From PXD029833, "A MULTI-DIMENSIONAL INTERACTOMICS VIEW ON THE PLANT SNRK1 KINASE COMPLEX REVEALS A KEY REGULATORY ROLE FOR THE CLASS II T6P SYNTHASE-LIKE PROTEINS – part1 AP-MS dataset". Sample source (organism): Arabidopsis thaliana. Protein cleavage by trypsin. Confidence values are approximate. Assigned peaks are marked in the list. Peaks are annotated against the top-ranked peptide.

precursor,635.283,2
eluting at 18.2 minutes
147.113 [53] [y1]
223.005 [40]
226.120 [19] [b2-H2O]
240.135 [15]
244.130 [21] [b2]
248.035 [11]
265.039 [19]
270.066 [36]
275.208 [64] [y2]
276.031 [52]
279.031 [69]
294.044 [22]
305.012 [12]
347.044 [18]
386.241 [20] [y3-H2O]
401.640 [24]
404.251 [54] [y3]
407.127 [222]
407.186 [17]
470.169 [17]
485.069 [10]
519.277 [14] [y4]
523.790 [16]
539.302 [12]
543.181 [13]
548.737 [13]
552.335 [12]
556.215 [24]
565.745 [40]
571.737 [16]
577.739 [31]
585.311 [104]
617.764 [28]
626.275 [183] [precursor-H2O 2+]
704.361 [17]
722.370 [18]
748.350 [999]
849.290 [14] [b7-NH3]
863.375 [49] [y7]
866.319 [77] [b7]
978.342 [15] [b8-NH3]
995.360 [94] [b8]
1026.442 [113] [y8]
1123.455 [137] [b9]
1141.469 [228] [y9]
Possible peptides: {"KDYNDDDEKK": "99%"}
PTMs: none
Formula: C52H80N14O23
Explained intensity: 37%
Neutral mass: 1268.551 Da
Order not shown by the fragments: N4-D6